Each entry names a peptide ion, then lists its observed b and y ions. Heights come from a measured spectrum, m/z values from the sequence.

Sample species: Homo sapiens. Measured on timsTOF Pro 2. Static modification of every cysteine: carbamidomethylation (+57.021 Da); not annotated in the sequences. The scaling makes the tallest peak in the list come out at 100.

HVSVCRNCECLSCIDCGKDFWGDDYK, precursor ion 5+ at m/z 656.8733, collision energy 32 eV
310.176 (85) (y2) / 324.167 (21) (b3) / 423.235 (30) (b4) / 425.203 (49) (y3)
507.224 (49) (b8 2+) / 540.230 (41) (y4) / 571.745 (37) (b9 2+) / 597.251 (33) (y5)
615.775 (52) (y10 2+) / 651.760 (61) (b10 2+) / 695.790 (40) (y11 2+) / 708.302 (100) (b11 2+)
739.367 (4) (b6) / 751.818 (33) (b12 2+) / 753.304 (68) (y12 2+) / 783.331 (21) (y6)
809.846 (55) (y13 2+) / 831.834 (46) (b13 2+) / 889.861 (52) (y14 2+) / 930.399 (26) (y7)
933.377 (30) (y15 2+) / 945.889 (41) (b15 2+) / 1045.426 (21) (y8) / 1230.543 (31) (y10)
1249.510 (40) (b20 2+)

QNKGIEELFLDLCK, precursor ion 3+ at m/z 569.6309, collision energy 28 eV
307.143 (54) (y2) / 398.207 (100) (y6 2+) / 400.201 (54) (b7 2+) / 454.749 (61) (y7 2+)
535.254 (57) (y4) / 648.339 (94) (y5) / 670.352 (29) (b6) / 795.407 (95) (y6)
799.394 (43) (b7) / 908.491 (64) (y7) / 912.479 (69) (b8) / 1059.547 (28) (b9)
1166.576 (33) (y9)

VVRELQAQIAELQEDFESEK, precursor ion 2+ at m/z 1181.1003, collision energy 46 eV
639.298 (32) (y5) / 754.325 (66) (y6) / 1011.427 (40) (y8) / 1037.610 (100) (b9)
1108.647 (59) (b10) / 1237.690 (45) (b11)

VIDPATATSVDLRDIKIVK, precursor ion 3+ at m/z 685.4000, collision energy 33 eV
328.187 (48) (b3) / 359.265 (15) (y3) / 425.239 (26) (b4) / 492.832 (40) (y8 2+)
496.277 (25) (b5) / 550.345 (38) (y9 2+) / 597.324 (18) (b6) / 600.444 (16) (y5)
643.396 (31) (y11 2+) / 668.361 (23) (b7) / 693.919 (32) (y12 2+) / 729.438 (31) (y13 2+)
769.409 (21) (b8) / 779.962 (23) (y14 2+) / 815.480 (46) (y15 2+) / 856.441 (49) (b9)
864.007 (100) (y16 2+) / 905.009 (25) (b17 2+) / 921.520 (70) (y17 2+) / 978.062 (19) (y18 2+)

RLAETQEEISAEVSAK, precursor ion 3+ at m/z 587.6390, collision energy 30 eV
341.230 (74) (b3) / 533.293 (34) (y5) / 646.322 (100) (y12 2+) / 691.362 (52) (y7)
804.446 (70) (y8) / 933.489 (54) (y9) / 957.464 (14) (b8) / 1062.531 (70) (y10)
1070.548 (50) (b9)

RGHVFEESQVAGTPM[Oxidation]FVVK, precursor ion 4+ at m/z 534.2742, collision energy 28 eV
428.209 (100) (b7 2+) / 450.257 (56) (b4) / 492.318 (34) (y4) / 535.754 (83) (b9 2+)
597.326 (68) (b5) / 640.339 (58) (y12 2+) / 726.368 (44) (b6) / 736.406 (74) (y6)
855.411 (37) (b7) / 894.475 (25) (y8) / 942.443 (13) (b8) / 1070.501 (56) (b9)
1240.607 (41) (b11)